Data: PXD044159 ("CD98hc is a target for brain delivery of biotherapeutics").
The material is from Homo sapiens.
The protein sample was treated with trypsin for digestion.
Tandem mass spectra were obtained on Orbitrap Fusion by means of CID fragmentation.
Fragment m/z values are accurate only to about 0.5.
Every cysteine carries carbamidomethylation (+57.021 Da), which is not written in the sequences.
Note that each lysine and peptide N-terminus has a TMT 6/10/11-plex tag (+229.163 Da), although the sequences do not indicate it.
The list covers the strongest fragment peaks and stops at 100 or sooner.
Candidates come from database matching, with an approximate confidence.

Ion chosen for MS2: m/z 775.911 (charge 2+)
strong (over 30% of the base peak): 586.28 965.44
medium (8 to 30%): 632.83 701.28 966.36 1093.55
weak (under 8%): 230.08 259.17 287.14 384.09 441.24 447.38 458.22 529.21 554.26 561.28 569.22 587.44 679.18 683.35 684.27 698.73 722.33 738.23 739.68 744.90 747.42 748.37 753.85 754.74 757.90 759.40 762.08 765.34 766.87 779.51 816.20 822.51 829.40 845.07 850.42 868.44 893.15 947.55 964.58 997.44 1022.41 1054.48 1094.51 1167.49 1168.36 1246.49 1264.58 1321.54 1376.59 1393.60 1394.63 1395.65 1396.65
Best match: GGGAGGAGLHFAGHR
Assignment confidence: fairly high, 85%
Modified residues: only the fixed ones | Molecular formula: C64[13C]4H104N23[15N]O18 | Bond coverage: 4 of 14 | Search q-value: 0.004 | Species: Homo sapiens | Neutral mass: 1549.807 Da | Stretches of unproven order: G2-G5, A7-H14
Fragment assignments:
ion	m/z
a1	259.17
b1	287.14
b5	529.21
b6	586.28
b6 M+1	587.44
y14^2	632.83
precursor-H2O^2	766.87
y9	965.44
y9 M+1	966.36
y10	1022.41
b11-H2O	1093.55
b11-H2O M+1	1094.51
y14	1264.58
b14	1376.59